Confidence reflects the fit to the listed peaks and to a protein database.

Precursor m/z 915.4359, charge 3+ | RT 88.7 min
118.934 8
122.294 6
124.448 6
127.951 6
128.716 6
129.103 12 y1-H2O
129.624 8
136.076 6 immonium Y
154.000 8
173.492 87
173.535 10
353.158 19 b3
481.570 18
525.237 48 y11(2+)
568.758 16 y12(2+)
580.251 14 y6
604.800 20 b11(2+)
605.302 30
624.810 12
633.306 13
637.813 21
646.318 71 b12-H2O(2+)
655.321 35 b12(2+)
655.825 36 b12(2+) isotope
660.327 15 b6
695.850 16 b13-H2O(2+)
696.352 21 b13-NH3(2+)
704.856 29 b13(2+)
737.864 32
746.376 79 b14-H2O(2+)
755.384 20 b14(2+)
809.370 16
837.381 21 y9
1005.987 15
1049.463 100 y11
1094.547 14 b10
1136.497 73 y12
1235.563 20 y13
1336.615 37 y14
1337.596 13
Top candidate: TNHIGHTGYLNTVTVSPDGSLC[Carboxymethyl]ASGGK
Est. probability: 90%
Modifications: carboxymethylation on C22
Formula: C115H182N34O42S
Precursor mass error: -0.5 ppm
Intensity explained: 70%
Bonds covered: 11 of 26
Species: Homo sapiens
Stretches of unproven order: T1-H3, I4-H6, T7-L10, P17-D18, G19-L21, C22-K27

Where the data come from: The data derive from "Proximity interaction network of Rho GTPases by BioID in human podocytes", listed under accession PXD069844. The sample was taken from Homo sapiens. Experimental condition: material: immortalized podocytes, streptavidin pulldown; treatment: BioID bait Rac1; genotype: wild type. Protease used: trypsin. MS used: Orbitrap Fusion.